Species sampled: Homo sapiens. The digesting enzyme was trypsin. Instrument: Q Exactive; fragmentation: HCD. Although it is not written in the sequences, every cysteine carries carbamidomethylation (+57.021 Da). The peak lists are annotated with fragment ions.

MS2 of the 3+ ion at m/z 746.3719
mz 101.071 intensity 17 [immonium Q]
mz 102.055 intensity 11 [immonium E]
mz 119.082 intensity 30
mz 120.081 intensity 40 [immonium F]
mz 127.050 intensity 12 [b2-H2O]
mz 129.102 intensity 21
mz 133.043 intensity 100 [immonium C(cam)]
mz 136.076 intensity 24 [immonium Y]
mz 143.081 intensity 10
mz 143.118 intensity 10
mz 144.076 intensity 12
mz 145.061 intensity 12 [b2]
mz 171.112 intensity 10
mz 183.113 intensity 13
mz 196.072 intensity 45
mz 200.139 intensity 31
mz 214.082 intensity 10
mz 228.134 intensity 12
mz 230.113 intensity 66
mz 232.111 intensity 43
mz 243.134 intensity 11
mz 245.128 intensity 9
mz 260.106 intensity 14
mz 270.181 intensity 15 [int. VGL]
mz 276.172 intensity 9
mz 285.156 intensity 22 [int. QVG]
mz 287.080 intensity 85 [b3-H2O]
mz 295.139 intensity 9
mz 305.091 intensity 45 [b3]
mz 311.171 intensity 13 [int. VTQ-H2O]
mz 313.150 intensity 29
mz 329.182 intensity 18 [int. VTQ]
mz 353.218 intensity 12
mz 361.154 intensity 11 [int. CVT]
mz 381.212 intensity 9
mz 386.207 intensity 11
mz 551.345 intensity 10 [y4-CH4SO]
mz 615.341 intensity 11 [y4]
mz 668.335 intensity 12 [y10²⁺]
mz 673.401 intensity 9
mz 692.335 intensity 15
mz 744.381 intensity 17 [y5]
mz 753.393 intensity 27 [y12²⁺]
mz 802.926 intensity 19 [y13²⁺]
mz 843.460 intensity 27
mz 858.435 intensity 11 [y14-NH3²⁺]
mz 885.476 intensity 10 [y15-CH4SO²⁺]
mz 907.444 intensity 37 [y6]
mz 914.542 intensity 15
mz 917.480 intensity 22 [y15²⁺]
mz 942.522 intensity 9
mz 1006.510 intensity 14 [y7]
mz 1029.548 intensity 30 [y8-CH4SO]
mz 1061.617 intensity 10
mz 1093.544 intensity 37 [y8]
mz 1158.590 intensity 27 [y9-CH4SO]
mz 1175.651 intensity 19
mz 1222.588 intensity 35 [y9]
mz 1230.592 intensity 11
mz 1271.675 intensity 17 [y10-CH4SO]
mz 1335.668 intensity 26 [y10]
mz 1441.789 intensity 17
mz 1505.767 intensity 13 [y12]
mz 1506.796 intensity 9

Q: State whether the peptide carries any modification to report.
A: Yes, it carries oxidation on M16, a heavy SILAC label on R18 and a heavy SILAC label on K19.

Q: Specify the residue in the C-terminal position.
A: Residue: lysine (K).

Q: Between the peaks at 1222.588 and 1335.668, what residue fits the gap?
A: The gap equals 113.080 and corresponds to leucine or isoleucine (L/I), which has a residue mass of 113.084.

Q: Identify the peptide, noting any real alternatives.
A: {"GSCVTQVGLLESVYEM[+15.9949]FR[+10.0083]K[+8.0142]": "99%"}

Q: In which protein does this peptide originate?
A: DNA-dependent protein kinase catalytic subunit (PRKDC, P78527), residues 1789 to 1807.

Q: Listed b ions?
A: b2 and b3.

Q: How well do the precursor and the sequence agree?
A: Error in ppm: -2.2 (calculated m/z 746.3735).

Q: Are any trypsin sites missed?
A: No missed sites.